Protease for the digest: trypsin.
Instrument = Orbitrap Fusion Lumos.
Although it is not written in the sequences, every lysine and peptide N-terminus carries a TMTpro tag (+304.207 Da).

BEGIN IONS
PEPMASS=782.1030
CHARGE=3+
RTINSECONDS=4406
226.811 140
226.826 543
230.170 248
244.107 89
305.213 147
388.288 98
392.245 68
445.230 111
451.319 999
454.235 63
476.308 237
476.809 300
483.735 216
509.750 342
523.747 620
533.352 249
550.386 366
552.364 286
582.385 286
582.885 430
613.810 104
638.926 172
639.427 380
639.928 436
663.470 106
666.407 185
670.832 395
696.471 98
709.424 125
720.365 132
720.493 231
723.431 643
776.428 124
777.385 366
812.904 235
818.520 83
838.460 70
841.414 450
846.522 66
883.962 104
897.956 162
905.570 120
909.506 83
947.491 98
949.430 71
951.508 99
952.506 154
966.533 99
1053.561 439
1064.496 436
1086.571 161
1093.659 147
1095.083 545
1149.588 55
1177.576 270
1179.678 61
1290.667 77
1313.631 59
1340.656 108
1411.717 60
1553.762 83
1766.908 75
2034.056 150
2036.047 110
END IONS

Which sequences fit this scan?
  GMDRSDLFNVNAGIVK (99%)

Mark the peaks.
- 451.319: y1+
- 550.386: y2+
- 663.470: y3+
- 720.493: y4+
- 905.570: y6+
- 483.735: b6++
- 613.810: b8++
- 1340.656: b9+
- 670.832: b9++
- 720.365: b10++
- 1553.762: b11+
- 777.385: b11++
- 812.904: b12++
- 841.414: b13++
- 897.956: b14++
- 947.491: b15++
- 949.430: b6-NH3+
- 776.428: prec-NH3+++
- 305.213: tag ion

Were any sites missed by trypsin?
1; cleavage was missed after R4.